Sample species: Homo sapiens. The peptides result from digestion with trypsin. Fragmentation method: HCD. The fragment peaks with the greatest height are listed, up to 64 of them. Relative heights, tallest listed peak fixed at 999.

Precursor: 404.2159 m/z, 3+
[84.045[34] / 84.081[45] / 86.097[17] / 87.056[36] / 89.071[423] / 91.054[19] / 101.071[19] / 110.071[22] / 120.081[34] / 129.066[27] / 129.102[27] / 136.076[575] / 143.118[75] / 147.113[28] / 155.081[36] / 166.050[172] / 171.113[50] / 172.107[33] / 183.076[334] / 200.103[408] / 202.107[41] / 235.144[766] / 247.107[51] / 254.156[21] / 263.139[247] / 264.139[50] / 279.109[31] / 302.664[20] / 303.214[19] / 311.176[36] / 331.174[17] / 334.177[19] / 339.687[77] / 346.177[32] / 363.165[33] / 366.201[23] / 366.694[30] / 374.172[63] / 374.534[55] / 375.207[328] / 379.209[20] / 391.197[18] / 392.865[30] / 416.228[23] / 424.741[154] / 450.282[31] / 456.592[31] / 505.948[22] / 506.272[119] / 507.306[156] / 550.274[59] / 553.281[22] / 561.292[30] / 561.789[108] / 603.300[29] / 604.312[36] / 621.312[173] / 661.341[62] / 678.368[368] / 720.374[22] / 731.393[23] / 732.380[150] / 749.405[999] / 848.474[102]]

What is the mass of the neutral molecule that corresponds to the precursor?
Evaluating 3 × (m/z − 1.00728) gives 1209.626 Da.

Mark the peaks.
147.113 → y1 +K
303.214 → y2 +R
450.282 → y3 +F
507.306 → y4 +G
254.156 → y4²⁺
311.176 → y5²⁺ +N
678.368 → y6 +G
339.687 → y6²⁺
749.405 → y7 +A
375.207 → y7²⁺
848.474 → y8 +V
424.741 → y8²⁺
506.272 → y9²⁺ +Y
200.103 → b2 +AQ
363.165 → b3 +Y
129.102 → y1-H2O
302.664 → y5-NH3²⁺
661.341 → y6-NH3
331.174 → y6-NH3²⁺
732.380 → y7-NH3
366.694 → y7-NH3²⁺
416.228 → y8-NH3²⁺
561.789 → y10-NH3²⁺
183.076 → b2-NH3
172.107 → a2
129.066 → int. AG
143.118 → int. VA-CO
171.113 → int. VA
235.144 → int. YV-CO
263.139 → int. YV
334.177 → int. YVA
391.197 → int. QYV
84.045 → imm. Q-NH3
84.081 → imm. K-NH3
87.056 → imm. N
101.071 → imm. Q
120.081 → imm. F
136.076 → imm. Y

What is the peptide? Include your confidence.
AQYVAGNGFRK (prob. 99%)

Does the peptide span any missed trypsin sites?
1, after R10.